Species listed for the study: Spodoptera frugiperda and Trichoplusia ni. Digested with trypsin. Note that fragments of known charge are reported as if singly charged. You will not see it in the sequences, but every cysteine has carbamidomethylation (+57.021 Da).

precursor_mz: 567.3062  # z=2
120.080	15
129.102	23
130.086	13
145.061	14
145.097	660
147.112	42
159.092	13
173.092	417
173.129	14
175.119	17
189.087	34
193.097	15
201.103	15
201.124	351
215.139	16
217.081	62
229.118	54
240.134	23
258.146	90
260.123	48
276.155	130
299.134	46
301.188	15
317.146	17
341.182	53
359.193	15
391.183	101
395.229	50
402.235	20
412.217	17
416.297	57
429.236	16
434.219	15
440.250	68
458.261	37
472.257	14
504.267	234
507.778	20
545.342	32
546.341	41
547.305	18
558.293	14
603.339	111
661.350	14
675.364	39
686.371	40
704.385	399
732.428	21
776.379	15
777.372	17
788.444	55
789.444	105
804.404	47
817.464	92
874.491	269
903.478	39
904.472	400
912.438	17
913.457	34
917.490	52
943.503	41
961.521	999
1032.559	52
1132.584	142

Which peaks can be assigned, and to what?
y9 (961.52) | a2 (145.10) | b2 (173.09) | y6 (704.39) | int. TV (201.12) | y8 (874.49) | y4 (504.27) | y2 (276.16) | y5 (603.34) | y3 (391.18) | y7 (817.46) | y2-H2O (258.15) | int. LD (229.12) | y10 (1032.56) | b3 (260.12) | b4-H2O (299.13) | y1 (147.11) | y9-H2O (943.50) | y6-H2O (686.37) | y1-H2O (129.10) | y10-H2O^2 (507.78) | b4 (317.15) | b5-H2O (412.22) | int. LT (215.14) | y8-NH3^2 (429.24) | int. SGLT (359.19) | y9-H2O^2 (472.26) | int. SG (145.06) | int. TV-CO (173.13) | y1-NH3 (130.09)

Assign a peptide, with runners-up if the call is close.
TASGLTVLDEK
Est. probability: 0.99

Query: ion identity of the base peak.
m/z 961.521 = y9; the last 9 residues (SGLTVLDEK), charge 1+.

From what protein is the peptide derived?
Tyrosine-protein phosphatase non-receptor type 23-like (LOC113493135, A0A7E5VEN6, Trichoplusia ni), residues 1448 to 1458 (other genes whose proteins hold it: 1).